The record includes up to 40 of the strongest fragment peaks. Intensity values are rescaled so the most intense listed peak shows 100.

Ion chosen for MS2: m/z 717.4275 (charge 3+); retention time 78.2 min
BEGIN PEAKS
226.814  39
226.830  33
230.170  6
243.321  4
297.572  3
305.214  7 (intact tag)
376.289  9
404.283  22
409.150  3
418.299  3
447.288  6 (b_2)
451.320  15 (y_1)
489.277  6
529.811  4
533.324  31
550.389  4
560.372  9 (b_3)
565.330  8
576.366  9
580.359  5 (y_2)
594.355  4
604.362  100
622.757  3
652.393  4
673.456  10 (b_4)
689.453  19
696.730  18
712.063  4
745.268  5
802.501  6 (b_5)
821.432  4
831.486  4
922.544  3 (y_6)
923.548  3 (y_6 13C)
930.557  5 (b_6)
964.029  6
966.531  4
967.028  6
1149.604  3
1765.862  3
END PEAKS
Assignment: [+304.2071]-AALLEQQAVLSAAEK[+304.2071], probability 90%
Mods: a TMTpro tag on the N-terminus and a TMTpro tag on K15
Molecular formula: C83[13C]14H166N20[15N]4O29
Share of listed intensity explained: 16%
Cleavages seen: 8 of 14
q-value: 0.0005
Residues whose order the peaks leave open: A1-A2, Q7-V9, L10-A13

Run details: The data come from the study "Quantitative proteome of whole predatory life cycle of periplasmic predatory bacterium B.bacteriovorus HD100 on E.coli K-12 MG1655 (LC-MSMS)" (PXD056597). Origin (species): Bdellovibrio bacteriovorus HD100. Experimental condition: strain: HD100 and K-12 MG1655; material: cell pellet; genotype: wild type; medium: Ca/HEPES buffer. The protein sample was treated with trypsin for digestion. Run on Orbitrap Fusion Lumos.